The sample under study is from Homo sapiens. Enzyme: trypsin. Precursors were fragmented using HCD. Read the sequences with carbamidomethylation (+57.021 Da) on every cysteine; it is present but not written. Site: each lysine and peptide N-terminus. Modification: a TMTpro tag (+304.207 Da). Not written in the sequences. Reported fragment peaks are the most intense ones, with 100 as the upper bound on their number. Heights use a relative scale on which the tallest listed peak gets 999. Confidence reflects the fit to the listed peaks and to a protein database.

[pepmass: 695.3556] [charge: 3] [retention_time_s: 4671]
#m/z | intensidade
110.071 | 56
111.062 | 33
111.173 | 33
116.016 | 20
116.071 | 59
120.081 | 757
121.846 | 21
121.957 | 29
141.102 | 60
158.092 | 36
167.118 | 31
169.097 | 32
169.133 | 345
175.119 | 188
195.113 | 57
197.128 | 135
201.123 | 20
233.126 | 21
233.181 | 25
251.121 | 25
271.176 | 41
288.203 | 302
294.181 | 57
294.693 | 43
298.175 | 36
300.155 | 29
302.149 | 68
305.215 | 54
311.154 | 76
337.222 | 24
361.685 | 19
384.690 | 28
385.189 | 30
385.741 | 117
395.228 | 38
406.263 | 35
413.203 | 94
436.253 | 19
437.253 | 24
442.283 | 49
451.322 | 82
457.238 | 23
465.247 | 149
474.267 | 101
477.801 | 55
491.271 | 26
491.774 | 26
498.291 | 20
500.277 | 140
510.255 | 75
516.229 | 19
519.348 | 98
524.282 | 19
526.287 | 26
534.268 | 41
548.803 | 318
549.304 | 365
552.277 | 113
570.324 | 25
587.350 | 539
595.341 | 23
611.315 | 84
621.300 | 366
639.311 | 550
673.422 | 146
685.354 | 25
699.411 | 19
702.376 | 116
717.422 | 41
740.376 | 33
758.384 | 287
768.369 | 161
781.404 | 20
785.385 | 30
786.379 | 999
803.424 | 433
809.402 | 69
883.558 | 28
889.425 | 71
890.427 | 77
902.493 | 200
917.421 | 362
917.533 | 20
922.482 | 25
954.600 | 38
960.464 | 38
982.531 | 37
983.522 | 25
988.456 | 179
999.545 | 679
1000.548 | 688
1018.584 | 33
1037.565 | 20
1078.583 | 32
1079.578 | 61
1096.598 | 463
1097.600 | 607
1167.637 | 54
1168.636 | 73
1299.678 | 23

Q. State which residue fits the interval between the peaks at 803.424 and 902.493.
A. The residue matching the gap of 99.069 is valine (V), residue mass 99.068.

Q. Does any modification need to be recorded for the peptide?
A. Negative.

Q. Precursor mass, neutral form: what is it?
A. Mass (neutral) 2083.045 Da, computed as (m/z − 1.00728) × 3.

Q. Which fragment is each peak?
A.
- b(4), 786.379
- imm(F), 120.081
- y(9) isotope, 1000.548
- y(9), 999.545
- y(10) isotope, 1097.600
- b(3), 639.311
- y(5), 587.350
- y(10), 1096.598
- y(7), 803.424
- b(3)-18, 621.300
- y(10)^2+ isotope, 549.304
- b(5), 917.421
- int(PV-28), 169.133
- y(10)^2+, 548.803
- y(2), 288.203
- y(14)-17^2+, 758.384
- y(8), 902.493
- y(1), 175.119
- b(6), 988.456
- b(4)-18, 768.369
- b(1), 465.247
- y(9)^2+, 500.277
- int(PV), 197.128
- y(6), 702.376
- b(2), 552.277
- y(4), 474.267
- int(PVTD), 413.203
- a(3), 611.315
- a(5) isotope, 890.427
- int(PPVTD), 510.255
- y(11) isotope, 1168.636
- a(5), 889.425
- y(10)-17, 1079.578
- int(AP-28), 141.102
- y(5)^2+, 294.181
- int(PP), 195.113
- y(11), 1167.637
- tag ion, 305.215
- y(2)-17, 271.176
- b(2)-18, 534.268
- a(6), 960.464
- int(PPVT), 395.228
- int(PVT), 298.175
- y(1)-17, 158.092
- int(AP), 169.097
- y(10)-18, 1078.583
- int(PP-28), 167.118
- int(LGE), 300.155
- int(PVTDL), 526.287
- y(9)-18^2+, 491.271
- y(9)-18^2+ isotope, 491.774
- y(5)-17, 570.324
- y(6)-17, 685.354
- a(1), 437.253
- y(4)-17, 457.238
- int(VT), 201.123
- a(2), 524.282

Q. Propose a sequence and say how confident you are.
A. CSSFMAPPVTDLGELR (confident)
Probable second peptide in the scan: TLPGPLALTSLEHK (3+), giving y(1) 451.322, b(2) 519.348, b(4) 673.422, y(3) 717.422, b(6) 883.558, y(5) 917.533, b(7) 954.600, y(6) 1018.584